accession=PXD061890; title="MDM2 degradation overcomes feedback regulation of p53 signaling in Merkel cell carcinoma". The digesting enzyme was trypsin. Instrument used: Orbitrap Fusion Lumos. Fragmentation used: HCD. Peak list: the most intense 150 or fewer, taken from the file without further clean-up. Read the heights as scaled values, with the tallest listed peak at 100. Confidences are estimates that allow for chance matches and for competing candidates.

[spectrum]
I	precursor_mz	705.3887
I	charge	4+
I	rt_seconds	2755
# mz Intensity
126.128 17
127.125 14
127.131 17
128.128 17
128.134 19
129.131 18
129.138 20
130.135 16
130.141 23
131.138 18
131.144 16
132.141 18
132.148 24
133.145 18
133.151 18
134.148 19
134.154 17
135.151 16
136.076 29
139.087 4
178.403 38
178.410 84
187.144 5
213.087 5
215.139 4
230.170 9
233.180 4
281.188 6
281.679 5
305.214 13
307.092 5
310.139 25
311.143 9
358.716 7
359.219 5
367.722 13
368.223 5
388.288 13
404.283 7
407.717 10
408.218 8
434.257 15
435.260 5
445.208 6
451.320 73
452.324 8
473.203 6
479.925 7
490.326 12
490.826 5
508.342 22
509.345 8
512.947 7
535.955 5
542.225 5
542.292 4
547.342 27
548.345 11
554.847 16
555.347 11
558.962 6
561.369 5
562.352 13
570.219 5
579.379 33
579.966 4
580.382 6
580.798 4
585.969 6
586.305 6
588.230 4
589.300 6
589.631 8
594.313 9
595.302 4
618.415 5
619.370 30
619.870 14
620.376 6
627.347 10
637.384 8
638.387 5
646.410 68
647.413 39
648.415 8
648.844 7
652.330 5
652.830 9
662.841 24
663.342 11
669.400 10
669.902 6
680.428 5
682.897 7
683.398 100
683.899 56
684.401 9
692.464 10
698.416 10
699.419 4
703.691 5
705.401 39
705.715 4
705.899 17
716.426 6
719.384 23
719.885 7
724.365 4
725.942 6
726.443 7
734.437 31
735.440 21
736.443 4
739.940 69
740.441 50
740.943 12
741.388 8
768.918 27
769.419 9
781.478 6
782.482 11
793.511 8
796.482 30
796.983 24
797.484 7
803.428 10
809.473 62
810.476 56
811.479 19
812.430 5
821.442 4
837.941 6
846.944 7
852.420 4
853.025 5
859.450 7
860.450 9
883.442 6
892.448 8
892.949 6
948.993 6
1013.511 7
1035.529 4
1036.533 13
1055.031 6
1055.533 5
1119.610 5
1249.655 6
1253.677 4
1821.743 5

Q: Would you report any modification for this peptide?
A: Yes. Present: a TMTpro tag on the N-terminus, carbamidomethylation on C14 and a TMTpro tag on K20.

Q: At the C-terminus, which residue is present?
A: Residue: lysine (K).

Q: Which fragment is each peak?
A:
126.128,tag reporter
127.125,tag reporter
127.131,tag reporter
128.128,tag reporter
128.134,tag reporter
129.131,tag reporter
129.138,tag reporter
130.135,tag reporter
130.141,tag reporter
131.138,tag reporter
131.144,tag reporter
132.141,tag reporter
132.148,tag reporter
133.145,tag reporter
133.151,tag reporter
134.148,tag reporter
134.154,tag reporter
135.151,tag reporter
281.679,y(2)-NH3++
305.214,cleaved tag
404.283,b(1)+
451.320,y(1)+
452.324,y(1)+ 13C
479.925,b(11)+++
512.947,b(12)+++
561.369,y(2)-H2O+
562.352,y(2)-NH3+
579.379,y(2)+
580.382,y(2)+ 13C
594.313,b(9)++
595.302,b(14)+++
662.841,b(10)++
663.342,b(10)++ 13C
692.464,y(3)+
719.384,b(11)++
719.885,b(11)++ 13C
768.918,b(12)++
769.419,b(12)++ 13C
793.511,y(4)+
803.428,b(13)-H2O++
812.430,b(13)++
883.442,b(14)-H2O++
892.448,b(14)++
892.949,b(14)++ 13C
948.993,b(15)++
1013.511,b(16)++
1055.031,b(17)-H2O++
1055.533,b(17)-H2O++ 13C

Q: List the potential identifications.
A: (+304.21)-VVMSSGGHQHLVSC(+57.02)LETLQK(+304.21)
Conf.: 99%
Alternative assignments: none found

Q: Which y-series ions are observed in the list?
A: y1, y2, y3 and y4.

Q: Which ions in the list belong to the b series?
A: b1, b9, b10, b11, b12, b13, b14, b15 and b16.

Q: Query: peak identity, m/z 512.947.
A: m/z 512.947, ion b(12)+++, the first 12 residues (VVMSSGGHQHLV), charge 3+.